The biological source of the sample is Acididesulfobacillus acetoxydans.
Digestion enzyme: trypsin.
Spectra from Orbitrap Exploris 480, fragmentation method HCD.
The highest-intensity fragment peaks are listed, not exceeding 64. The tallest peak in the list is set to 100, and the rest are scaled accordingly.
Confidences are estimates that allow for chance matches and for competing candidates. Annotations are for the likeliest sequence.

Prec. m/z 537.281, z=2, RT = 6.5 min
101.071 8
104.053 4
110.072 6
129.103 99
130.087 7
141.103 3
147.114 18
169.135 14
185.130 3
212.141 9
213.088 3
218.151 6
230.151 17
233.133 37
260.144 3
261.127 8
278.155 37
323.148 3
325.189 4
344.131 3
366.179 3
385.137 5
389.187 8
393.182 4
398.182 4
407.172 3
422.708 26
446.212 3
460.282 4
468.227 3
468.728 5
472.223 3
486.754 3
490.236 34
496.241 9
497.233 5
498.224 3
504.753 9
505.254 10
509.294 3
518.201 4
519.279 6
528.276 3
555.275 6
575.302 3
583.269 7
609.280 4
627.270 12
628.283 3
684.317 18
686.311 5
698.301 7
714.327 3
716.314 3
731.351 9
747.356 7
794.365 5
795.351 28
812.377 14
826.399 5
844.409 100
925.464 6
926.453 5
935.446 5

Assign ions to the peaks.
147.114 -> y_1+, 218.151 -> y_2+, 460.282 -> y_4+, 575.302 -> y_5+, 747.356 -> y_7+, 844.409 -> y_8+, 422.708 -> y_8++, 486.754 -> y_9++, 230.151 -> b_2+, 129.103 -> y_1-H2O+, 130.087 -> y_1-NH3+, 826.399 -> y_8-H2O+, 212.141 -> b_2-H2O+, 528.276 -> parent-H2O++, 385.137 -> int PGDD, 498.224 -> int PGDDL

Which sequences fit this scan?
TKPGDDLEAK
Estimated probability: 99%
Other possibilities: n/a
Probable second peptide in the scan: M[+15.9949]LQGHPDMK (2+), giving 261.127 -> b_2+, 278.155 -> y_2+, 389.187 -> b_3+, 393.182 -> y_3+, 446.212 -> b_4+, 490.236 -> y_4+, 583.269 -> b_5+, 684.317 -> y_6+, 795.351 -> b_7+, 812.377 -> y_7+, 925.464 -> y_8+